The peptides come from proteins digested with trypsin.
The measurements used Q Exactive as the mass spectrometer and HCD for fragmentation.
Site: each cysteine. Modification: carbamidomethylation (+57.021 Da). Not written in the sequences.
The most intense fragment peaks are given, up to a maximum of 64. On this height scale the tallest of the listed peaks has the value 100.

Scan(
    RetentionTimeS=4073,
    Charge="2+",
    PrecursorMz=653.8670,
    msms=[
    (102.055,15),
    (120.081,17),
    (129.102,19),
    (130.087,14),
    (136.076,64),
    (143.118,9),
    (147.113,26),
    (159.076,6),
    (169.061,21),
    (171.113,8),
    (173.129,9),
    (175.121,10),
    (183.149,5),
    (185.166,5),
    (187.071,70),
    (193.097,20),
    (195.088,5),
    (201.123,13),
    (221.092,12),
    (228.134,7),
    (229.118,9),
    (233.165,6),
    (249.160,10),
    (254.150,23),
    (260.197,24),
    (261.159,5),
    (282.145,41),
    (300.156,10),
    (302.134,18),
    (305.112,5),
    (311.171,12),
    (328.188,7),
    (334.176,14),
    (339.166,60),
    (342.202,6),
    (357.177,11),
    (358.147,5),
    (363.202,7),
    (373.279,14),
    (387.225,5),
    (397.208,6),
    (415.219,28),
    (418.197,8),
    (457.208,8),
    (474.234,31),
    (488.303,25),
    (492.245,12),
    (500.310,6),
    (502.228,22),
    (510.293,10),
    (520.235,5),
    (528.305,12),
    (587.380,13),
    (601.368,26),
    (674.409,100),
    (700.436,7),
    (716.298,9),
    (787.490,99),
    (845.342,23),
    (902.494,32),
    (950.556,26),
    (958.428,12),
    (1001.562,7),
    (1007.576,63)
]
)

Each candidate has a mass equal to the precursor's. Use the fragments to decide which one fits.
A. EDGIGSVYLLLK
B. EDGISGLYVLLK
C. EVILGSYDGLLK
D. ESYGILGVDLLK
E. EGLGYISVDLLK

E; EGLGYISVDLLK.

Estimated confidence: confident, 99%
Fragment assignments:
- y1, 147.11
- y2, 260.20
- y3, 373.28
- y4, 488.30
- y5, 587.38
- y6, 674.41
- y7, 787.49
- y8, 950.56
- y9, 1007.58
- b2, 187.07
- b3, 300.16
- b4, 357.18
- b5, 520.24
- y1-H2O, 129.10
- y1-NH3, 130.09
- b2-H2O, 169.06
- b3-H2O, 282.15
- b4-H2O, 339.17
- b5-H2O, 502.23
- a1, 102.06
- a2, 159.08
- a5, 492.25
- GL-CO internal, 143.12
- GL internal, 171.11
- IS-CO internal, 173.13
- GY-CO internal, 193.10
- IS internal, 201.12
- GY internal, 221.09
- GLG internal, 228.13
- DL internal, 229.12
- SVD internal, 302.13
- VDL internal, 328.19
- LGY internal, 334.18
- DLL internal, 342.20
- ISVD internal, 415.22
- imm. Y, 136.08